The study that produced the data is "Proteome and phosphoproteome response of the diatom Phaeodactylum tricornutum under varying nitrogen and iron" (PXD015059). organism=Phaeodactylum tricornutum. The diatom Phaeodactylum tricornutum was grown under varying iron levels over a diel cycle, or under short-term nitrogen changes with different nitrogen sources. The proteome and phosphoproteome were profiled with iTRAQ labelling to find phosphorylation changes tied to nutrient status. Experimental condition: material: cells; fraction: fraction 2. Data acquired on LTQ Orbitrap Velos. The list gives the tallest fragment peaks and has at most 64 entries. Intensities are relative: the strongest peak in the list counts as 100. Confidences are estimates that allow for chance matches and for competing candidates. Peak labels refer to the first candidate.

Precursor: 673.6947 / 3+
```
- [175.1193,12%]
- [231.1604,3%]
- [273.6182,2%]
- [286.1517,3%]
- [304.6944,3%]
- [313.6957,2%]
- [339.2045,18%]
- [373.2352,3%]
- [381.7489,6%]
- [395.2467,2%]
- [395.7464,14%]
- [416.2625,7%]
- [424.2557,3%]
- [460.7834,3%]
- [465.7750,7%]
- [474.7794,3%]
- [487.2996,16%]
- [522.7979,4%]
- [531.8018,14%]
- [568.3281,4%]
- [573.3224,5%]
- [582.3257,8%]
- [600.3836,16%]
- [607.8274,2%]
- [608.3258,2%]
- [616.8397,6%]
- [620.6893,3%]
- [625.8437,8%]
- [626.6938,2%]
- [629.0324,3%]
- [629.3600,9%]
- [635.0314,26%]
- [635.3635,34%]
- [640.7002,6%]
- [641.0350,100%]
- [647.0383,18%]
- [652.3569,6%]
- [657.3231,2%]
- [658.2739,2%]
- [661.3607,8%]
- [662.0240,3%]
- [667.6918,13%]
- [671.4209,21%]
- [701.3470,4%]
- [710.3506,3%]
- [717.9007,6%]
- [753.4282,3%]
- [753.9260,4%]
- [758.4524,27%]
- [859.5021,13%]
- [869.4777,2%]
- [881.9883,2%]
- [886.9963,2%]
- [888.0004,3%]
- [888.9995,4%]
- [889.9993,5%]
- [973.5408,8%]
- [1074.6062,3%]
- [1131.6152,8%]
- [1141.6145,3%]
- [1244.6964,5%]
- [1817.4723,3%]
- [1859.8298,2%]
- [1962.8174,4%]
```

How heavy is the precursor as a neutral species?
2018.062 Da, calculated as (m/z − 1.00728) × 3.

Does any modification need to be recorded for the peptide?
Yes, it is modified: an iTRAQ 8-plex tag on the N-terminus and phosphorylation on S3.

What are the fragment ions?
175.1193 (y1+ +R), 416.2625 (y3+ +LQ), 487.2996 (y4+ +A), 600.3836 (y5+ +L), 671.4209 (y6+ +A), 758.4524 (y7+ +S), 859.5021 (y8+ +T), 973.5408 (y9+ +N), 1131.6152 (y11+ +GT), 1244.6964 (y12+ +L), 231.1604 (b1++ +(+304.21)-R), 304.6944 (b2++ +F), 710.3506 (b10++), 286.1517 (y2-NH3+), 339.2045 (b3-H3PO4++), 395.7464 (b4-H3PO4++), 424.2557 (b5-H3PO4++), 474.7794 (b6-H3PO4++), 531.8018 (b7-H3PO4++), 582.3257 (b8-H3PO4++), 625.8437 (b9-H3PO4++), 661.3607 (b10-H3PO4++), 701.3470 (b10-H2O++), 717.9007 (b11-H3PO4++), 753.4282 (b12-H3PO4++), 641.0350 (p-H3PO4+++), 667.6918 (p-H2O+++), 753.9260 (b12-H3PO4++ isotope)

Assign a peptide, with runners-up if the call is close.
(+304.21)-RFS(+79.97)LGTNTSALALQR
Est. probability: 99%

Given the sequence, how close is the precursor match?
We calculate m/z 673.6945, so the error is +0.3 ppm.

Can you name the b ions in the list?
b1, b2 and b10.

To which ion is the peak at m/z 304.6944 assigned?
m/z: 304.6944 | Ion: b2++ | Description: the first 2 residues (RF), charge 2+